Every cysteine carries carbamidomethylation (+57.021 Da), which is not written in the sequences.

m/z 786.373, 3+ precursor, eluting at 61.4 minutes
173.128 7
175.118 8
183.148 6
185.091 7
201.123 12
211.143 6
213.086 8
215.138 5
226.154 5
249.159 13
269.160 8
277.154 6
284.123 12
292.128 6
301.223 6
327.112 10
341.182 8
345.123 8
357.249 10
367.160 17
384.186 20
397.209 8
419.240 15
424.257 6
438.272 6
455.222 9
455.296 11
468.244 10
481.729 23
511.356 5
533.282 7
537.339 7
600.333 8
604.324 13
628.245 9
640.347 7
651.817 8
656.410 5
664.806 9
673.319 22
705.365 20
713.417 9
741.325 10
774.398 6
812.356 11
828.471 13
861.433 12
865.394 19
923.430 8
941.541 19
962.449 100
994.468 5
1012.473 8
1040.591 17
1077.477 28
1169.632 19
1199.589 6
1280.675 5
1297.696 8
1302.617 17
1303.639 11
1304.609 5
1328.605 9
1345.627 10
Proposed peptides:
- LSPSCPDALAPK(+43.01)DPCTANPFR	90%
Modified residues: carbamylation on K12
Molecular formula: C100H157N29O33S2
Calculated monoisotopic mass: 2356.0940 Da
Share of listed intensity explained: 56%
Backbone bonds with an ion: 10 of 20
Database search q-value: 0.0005
Order not fixed by the main ion series: L1-S2, P3-A10, P11-K12, P19-F20
Ion assignments: 173.128: a2, 175.118: y1, 185.091: internal SP, 201.123: b2, 213.086: internal PD, 269.160: internal PK(+43.01), 284.123: internal PDA, 327.112: internal PSC-H2O, 345.123: internal PSC, 384.186: internal PK(+43.01)D, 397.209: internal PDAL, 419.240: y3, 455.222: internal APK(+43.01)D, 468.244: internal PDALA, 481.729: y8²⁺, 533.282: y4, 604.324: y5, 664.806: y11-NH3²⁺, 673.319: y11²⁺, 705.365: y6, 865.394: y7, 923.430: b9-H2O, 962.449: y8, 994.468: b10-H2O, 1012.473: b10, 1077.477: y9, 1328.605: y11-NH3, 1345.627: y11

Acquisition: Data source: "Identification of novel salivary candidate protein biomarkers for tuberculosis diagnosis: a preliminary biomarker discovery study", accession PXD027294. Organism of origin: Homo sapiens. Sample conditions: material: saliva. The digest was prepared with trypsin. How were the spectra acquired? On Q Exactive, using HCD.